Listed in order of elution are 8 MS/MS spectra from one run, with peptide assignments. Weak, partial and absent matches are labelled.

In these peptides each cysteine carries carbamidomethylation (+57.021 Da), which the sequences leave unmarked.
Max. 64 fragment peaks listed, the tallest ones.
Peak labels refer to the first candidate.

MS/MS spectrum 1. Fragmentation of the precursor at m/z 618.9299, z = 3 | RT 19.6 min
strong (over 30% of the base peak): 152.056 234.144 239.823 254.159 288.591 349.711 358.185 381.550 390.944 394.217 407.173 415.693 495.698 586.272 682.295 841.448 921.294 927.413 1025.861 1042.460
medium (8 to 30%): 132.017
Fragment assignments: no assignments
Sequence: no reliable match

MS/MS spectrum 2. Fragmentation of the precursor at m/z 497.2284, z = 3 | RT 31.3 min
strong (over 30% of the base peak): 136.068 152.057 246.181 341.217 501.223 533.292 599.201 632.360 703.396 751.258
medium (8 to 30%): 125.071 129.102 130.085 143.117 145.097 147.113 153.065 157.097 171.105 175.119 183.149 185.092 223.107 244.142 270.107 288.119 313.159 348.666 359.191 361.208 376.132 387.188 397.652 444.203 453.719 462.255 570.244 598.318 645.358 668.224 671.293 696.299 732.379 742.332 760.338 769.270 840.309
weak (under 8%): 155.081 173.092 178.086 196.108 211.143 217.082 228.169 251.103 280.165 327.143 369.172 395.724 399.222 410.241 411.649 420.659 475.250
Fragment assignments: 147.11 = y1; 246.18 = y2; 361.21 = y3; 462.26 = y4; 533.29 = y5; 632.36 = y6; 703.40 = y7; 244.14 = b2; 599.20 = b5; 129.10 = y1-H2O; 130.09 = y1-NH3; 228.17 = y2-H2O; 313.16 = b3-H3PO4; 444.20 = b4-H3PO4; 501.22 = b5-H3PO4; 668.22 = b6-H2O; 769.27 = b7-H2O; 760.34 = b8-H3PO4; 840.31 = b8-H2O; 420.66 = b8-H2O++; 145.10 = internal TA-CO; 155.08 = internal TA-H2O; 173.09 = internal TA; 217.08 = internal TD; 270.11 = internal ATD-H2O; 288.12 = internal ATD; 359.19 = internal STAV; 387.19 = internal VATD
Sequence: RSS[+79.9663]MGSTAVATDVK (prob. 75%); or RS[+79.9663]SMGSTAVATDVK (prob. 25%)

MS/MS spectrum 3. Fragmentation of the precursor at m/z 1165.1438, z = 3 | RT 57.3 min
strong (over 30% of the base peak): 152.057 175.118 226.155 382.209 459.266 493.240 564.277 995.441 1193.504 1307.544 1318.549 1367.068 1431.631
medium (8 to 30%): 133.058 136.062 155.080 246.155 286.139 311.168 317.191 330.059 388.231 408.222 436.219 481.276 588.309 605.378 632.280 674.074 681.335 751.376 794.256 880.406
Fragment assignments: 175.12 = y1; 246.16 = y2; 317.19 = y3; 388.23 = y4; 459.27 = y5; 588.31 = y6; 751.38 = y7; 880.41 = y8; 995.44 = y9; 436.22 = b5; 493.24 = b6; 564.28 = b7; 1193.50 = y11-H3PO4; 1307.54 = y12-H3PO4; 1367.07 = y26-H3PO4++; 155.08 = a2; 408.22 = a5; 286.14 = internal EVG; 311.17 = internal PGVG; 382.21 = internal PGVGA; 481.28 = internal PGVGAV
Sequence: [-17.0265]-QAPGVGAVGGGS[+79.9663]PEREEVGAGYNS[+79.9663]EDEYEAAAAR (prob. 90%)
Chemical formula: C139H211N41O61P2 | Precursor mass error: -1.4 ppm | Stretches of unproven order: Q1-V5, V8-E25

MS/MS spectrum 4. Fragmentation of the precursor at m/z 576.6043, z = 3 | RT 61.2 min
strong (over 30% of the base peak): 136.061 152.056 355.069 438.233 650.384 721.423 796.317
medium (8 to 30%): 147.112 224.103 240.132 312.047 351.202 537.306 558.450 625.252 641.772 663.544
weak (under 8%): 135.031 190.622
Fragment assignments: 147.11 = y1; 351.20 = y3; 438.23 = y4; 537.31 = y5; 650.38 = y6; 721.42 = y7; 224.10 = b3-H3PO4; 625.25 = b8-H3PO4; 796.32 = b10-H3PO4
Sequence: S[+79.9663]PGGGSEANGLALVSGFK (prob. 90%); or SPGGGS[+79.9663]EANGLALVSGFK (prob. 10%)
Chemical formula: C71H115N20O28P | Precursor mass error: -1.0 ppm | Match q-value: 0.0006 | Stretches of unproven order: S1-L11, G16-F17

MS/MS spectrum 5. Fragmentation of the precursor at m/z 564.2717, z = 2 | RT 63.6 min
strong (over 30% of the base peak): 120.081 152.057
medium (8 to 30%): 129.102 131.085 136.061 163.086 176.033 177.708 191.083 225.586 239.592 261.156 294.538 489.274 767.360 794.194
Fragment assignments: 261.16 = y2; 489.27 = y4; 129.10 = y1-H2O
Sequence: KIS[+79.9663]TEDINK (prob. 40%); or KIST[+79.9663]EDINK (prob. 15%)

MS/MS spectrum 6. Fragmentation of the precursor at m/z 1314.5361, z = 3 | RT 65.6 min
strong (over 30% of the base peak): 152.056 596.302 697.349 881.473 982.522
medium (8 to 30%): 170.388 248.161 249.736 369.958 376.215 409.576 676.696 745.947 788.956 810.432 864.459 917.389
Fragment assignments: 248.16 = y2; 376.22 = y3; 596.30 = y5; 697.35 = y6; 810.43 = y7; 881.47 = y8; 982.52 = y9; 917.39 = b8; 864.46 = y8-NH3
Sequence: KGELMENDQDAMEYS[+79.9663]S[+79.9663]EEEEVDLQTALTGYQTK (prob. 40%); or KGELMENDQDAMEY[+79.9663]S[+79.9663]SEEEEVDLQTALTGYQTK (prob. 25%); or KGELMENDQDAMEY[+79.9663]SS[+79.9663]EEEEVDLQTALTGYQTK (prob. 25%)

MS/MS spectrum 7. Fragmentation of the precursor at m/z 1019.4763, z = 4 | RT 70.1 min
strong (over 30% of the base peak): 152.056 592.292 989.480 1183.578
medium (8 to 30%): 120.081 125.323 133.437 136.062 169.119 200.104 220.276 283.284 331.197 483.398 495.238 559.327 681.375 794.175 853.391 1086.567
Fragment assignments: 331.20 = y3; 989.48 = y9; 495.24 = y9++; 1183.58 = y11; 592.29 = y11++; 200.10 = b2; 120.08 = immonium F
Sequence: QAFTPSSTMMEVFLQEKS[+79.9663]PAVATSTAAPPPPSS[+79.9663]PLPSK (prob. 15%); or QAFT[+79.9663]PSSTMMEVFLQEKSPAVATSTAAPPPPSS[+79.9663]PLPSK (prob. 10%)

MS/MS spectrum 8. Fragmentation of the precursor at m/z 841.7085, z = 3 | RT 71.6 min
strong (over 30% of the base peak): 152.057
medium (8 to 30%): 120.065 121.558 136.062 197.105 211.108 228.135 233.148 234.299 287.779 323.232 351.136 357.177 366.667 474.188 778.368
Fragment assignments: no assignments
Sequence: unknown

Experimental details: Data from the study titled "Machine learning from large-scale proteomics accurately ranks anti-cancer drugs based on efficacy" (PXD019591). Biological source: Homo sapiens. Proteomic and phosphoproteomic profiling of a panel of AML, esophageal and hepatocellular carcinoma cell lines, each grown in three independent cultures, to train a machine learning model that ranks anti-cancer drugs by efficacy. Runs are basal profiles without drug treatment. Cleavage enzyme: trypsin. Analysis was carried out on Q Exactive Plus.